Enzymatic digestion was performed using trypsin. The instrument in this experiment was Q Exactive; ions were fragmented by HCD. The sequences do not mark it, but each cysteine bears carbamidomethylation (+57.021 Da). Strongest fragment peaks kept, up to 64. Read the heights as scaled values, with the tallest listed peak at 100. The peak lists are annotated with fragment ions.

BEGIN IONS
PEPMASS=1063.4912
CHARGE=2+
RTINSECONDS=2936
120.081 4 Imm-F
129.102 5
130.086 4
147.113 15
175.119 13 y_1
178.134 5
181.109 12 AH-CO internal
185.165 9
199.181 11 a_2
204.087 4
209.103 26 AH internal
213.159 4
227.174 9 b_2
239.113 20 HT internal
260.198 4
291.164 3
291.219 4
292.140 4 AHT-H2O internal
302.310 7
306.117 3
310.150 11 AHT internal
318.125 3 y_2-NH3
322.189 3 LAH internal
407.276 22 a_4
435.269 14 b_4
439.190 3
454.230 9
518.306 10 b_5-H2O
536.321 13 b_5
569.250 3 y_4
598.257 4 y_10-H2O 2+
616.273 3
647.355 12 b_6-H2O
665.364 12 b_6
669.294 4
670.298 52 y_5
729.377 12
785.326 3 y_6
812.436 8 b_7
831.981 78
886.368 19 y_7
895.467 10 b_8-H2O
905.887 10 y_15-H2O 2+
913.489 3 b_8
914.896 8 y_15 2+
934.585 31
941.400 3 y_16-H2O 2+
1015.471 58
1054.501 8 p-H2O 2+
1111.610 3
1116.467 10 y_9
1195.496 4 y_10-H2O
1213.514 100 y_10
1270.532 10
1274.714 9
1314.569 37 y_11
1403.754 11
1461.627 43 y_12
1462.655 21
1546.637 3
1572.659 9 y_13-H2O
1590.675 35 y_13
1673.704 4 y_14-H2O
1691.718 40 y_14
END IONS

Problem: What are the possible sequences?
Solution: ILAHTEFTPTETDTYACR, near certain, 99%